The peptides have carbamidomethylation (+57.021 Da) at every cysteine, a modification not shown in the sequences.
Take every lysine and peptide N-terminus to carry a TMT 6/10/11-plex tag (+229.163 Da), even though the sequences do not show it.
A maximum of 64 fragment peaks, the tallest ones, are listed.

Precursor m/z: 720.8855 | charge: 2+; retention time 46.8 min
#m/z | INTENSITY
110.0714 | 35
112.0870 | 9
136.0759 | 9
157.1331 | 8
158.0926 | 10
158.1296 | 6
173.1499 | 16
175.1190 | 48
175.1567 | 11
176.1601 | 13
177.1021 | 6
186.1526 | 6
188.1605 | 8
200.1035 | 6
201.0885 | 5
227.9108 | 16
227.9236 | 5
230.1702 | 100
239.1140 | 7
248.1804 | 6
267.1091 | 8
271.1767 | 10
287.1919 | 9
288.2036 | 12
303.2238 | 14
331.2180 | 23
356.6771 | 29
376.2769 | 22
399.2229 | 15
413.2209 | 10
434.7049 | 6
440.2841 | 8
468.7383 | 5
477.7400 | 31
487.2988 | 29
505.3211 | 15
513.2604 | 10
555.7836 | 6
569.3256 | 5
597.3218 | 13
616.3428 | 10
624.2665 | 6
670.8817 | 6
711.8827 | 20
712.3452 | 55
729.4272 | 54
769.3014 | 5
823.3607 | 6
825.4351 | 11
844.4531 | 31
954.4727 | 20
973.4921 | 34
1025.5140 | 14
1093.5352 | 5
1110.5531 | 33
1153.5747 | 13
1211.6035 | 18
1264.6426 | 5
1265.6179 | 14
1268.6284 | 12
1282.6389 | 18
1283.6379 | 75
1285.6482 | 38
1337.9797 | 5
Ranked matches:
1) THEDIEAQIR (99%)
PTMs: only the fixed ones; Monoisotopic mass: 1439.7571 Da; Matched intensity: 63%; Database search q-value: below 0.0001; Protein: Splicing factor 3B subunit 1 (SF3B1, O75533); Residues: 7-16; Species: Homo sapiens; Order taken from the database: none
Fragment annotation: 175.1190 y(1); 288.2036 y(2); 487.2988 y(4); 616.3428 y(5); 729.4272 y(6); 844.4531 y(7); 973.4921 y(8); 1110.5531 y(9); 555.7836 y(9)++; 331.2180 b(1); 597.3218 b(3); 712.3452 b(4); 825.4351 b(5); 413.2209 b(5)++; 954.4727 b(6); 477.7400 b(6)++; 1025.5140 b(7); 513.2604 b(7)++; 1153.5747 b(8); 158.0926 y(1)-NH3; 271.1767 y(2)-NH3; 1093.5352 y(9)-NH3; 468.7383 b(6)-H2O++; 303.2238 a(1); 440.2841 a(2); 569.3256 a(3); 711.8827 precursor-H2O++; 200.1035 int AQ; 201.0885 int EA; 239.1140 int HE-CO; 267.1091 int HE; 110.0714 Imm-H; 112.0870 Imm-R-NH3; 230.1702 intact tag

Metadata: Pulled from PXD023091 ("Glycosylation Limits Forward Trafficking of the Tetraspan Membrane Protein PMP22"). This one is from Homo sapiens. Sample conditions: strain: HEK293; material: cell lysate; treatment: anti-myc co-immunoprecipitation (PMP22 bait); extract: anti-myc immunoprecipitate; method: TMT 6-plex, MudPIT LC-MS/MS. For digestion, trypsin was used. These are HCD spectra.